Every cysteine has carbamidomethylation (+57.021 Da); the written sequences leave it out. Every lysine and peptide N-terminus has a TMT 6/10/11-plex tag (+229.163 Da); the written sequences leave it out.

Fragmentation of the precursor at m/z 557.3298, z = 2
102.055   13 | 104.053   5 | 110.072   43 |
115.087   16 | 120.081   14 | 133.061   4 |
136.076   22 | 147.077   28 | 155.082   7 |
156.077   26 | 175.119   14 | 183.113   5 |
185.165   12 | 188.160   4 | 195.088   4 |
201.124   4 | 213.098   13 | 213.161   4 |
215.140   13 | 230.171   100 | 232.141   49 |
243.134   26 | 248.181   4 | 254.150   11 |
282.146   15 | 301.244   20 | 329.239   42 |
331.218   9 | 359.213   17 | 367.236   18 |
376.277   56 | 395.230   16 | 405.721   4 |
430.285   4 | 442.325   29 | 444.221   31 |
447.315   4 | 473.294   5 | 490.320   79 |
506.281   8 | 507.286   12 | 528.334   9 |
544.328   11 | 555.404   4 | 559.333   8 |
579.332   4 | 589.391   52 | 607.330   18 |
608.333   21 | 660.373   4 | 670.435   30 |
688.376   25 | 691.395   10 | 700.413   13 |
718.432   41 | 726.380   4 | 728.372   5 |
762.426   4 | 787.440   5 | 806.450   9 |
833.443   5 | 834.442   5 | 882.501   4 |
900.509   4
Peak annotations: 175.119 y1 +R | 232.141 y2 +G | 444.221 y4 +PD | 329.239 b1 +V | 442.325 b2 +L | 555.404 b3 +L | 670.435 b4 +D | 301.244 a1 | 230.171 tag ion
Peptide: VLLDPDGR (0.99)
Molecular formula: C46[13C]4H85N12[15N]O15
Theoretical neutral mass: 1112.6393 Da
Precursor error: +5.2 ppm
Intensity explained: 29%
Bond coverage: 6 of 7
Protein: Myotubularin-related protein 13 (SBF2, Q86WG5)
Protein's organism: Homo sapiens
Measured neutral mass: 1112.645 Da

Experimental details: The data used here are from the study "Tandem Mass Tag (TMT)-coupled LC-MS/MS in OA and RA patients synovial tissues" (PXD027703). The sample analysed here came from Homo sapiens. Sample conditions: run type: fraction series; material: synovial tissue; mixed groups: rheumatoid arthritis pools and osteoarthritis pools; extract: high pH reversed-phase peptide fraction. Cleaved with trypsin. Fragmentation: HCD; instrument: Q Exactive.